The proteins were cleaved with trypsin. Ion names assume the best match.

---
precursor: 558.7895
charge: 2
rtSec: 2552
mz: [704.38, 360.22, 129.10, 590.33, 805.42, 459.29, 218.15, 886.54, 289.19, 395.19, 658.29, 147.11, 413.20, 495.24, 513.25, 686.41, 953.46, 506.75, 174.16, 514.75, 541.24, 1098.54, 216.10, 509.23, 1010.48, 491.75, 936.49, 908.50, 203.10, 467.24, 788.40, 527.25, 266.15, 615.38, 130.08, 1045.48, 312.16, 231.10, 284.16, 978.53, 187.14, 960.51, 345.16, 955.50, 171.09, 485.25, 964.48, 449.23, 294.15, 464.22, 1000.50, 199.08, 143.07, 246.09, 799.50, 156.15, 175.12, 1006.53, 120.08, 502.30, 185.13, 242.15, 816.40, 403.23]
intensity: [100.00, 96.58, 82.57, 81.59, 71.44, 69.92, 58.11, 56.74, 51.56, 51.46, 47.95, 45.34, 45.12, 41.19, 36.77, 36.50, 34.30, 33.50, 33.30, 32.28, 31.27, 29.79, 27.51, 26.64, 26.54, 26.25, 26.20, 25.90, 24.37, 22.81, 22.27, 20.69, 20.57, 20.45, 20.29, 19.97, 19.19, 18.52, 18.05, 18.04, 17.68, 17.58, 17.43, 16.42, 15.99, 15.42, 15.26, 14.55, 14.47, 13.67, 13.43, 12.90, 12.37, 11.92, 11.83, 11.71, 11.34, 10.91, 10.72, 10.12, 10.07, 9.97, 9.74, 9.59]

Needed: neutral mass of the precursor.
Neutral mass = 2 × (m/z − 1.00728) = 1115.564 Da.

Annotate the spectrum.
y1	147.11
y3	289.19
y4	360.22
y5	459.29
y6	590.33
y7	704.38
y8	805.42
b3	312.16
b4	413.20
b5	527.25
b6	658.29
y1-H2O	129.10
y8-NH3	788.40
b3-H2O	294.15
b4-H2O	395.19
b5-H2O	509.23
a3	284.16
int(VAA)	242.15
int(NM)	246.09
int(NMV)	345.16

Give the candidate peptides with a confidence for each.
[Gln->pyro-Glu]-QSLTNMVAAAK, secure
Another precursor seems to contribute: TESLALVIDR, charge 2, m/z 558.81; its peaks: b2 231.10, y3 403.23, y4 502.30, y5 615.38, y7 799.50, y8 886.54